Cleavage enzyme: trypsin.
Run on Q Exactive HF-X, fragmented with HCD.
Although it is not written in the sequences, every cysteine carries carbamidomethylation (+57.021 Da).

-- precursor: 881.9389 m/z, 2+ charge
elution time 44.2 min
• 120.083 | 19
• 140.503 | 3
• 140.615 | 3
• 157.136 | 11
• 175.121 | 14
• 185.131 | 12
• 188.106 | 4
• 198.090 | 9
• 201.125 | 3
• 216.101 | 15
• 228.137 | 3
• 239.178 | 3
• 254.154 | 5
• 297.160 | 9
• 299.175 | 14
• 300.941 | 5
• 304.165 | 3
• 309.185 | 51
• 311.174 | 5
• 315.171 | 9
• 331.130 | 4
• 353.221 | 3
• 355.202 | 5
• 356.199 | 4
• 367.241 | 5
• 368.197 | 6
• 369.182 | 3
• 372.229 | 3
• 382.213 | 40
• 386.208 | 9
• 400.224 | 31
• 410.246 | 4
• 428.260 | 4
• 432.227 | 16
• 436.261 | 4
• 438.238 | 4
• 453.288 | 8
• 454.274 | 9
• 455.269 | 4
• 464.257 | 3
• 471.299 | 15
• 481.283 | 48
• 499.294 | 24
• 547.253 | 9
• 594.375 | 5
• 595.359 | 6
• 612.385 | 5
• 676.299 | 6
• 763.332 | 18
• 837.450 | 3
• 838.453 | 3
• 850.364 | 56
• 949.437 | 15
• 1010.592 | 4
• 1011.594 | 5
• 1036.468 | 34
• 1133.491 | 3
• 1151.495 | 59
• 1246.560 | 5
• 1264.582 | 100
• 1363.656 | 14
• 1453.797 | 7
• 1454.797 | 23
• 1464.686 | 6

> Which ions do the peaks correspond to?
175.121 → y1
304.165 → y2
432.227 → y3
547.253 → y4
676.299 → y5
763.332 → y6
850.364 → y7
949.437 → y8
1036.468 → y9
1151.495 → y10
1264.582 → y11
1363.656 → y12
185.131 → b2
299.175 → b3
400.224 → b4
499.294 → b5
612.385 → b6
1133.491 → y10-H2O
1246.560 → y11-H2O
382.213 → b4-H2O
481.283 → b5-H2O
595.359 → b6-NH3
157.136 → a2
372.229 → a4
471.299 → a5
188.106 → internal-NT-CO
198.090 → internal-NT-H2O
201.125 → internal-TV
216.101 → internal-NT
228.137 → internal-LN
297.160 → internal-NTV-H2O
315.171 → internal-NTV

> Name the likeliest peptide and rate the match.
ALNTVIDSVSSEDQER 0.99

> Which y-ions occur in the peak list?
y1, y2, y3, y4, y5, y6, y7, y8, y9, y10, y11 and y12.